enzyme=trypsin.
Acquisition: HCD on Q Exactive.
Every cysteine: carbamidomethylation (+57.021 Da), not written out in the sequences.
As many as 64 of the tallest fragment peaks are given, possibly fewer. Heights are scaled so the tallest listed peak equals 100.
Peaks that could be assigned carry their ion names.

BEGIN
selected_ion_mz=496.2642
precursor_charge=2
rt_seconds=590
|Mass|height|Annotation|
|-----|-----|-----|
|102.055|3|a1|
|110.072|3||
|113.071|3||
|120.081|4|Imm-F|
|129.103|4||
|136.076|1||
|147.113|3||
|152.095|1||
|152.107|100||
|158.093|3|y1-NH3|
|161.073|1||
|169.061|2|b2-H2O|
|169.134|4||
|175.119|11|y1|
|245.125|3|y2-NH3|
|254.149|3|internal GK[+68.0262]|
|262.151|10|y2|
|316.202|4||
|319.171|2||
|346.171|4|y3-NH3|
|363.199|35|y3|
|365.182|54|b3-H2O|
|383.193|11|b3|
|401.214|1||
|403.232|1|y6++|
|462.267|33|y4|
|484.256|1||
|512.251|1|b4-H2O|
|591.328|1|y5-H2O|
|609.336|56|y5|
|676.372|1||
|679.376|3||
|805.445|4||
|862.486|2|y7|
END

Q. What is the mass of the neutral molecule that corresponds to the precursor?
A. 990.514 Da, i.e. (m/z − 1.00728) × 2.

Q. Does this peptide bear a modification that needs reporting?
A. Affirmative: crotonylation on K3.

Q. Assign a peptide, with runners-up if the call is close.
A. EGK[+68.0262]FVTSR, probability 99%

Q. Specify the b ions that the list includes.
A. b3.

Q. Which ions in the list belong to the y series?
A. y1, y2, y3, y4, y5, y6 and y7.

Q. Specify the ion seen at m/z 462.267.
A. The identity of the m/z 462.267 peak is y4: the last 4 residues (VTSR), charge 1+.

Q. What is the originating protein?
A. Large ribosomal subunit assembly factor BipA (bipA, P0A3B3), residues 322 to 329.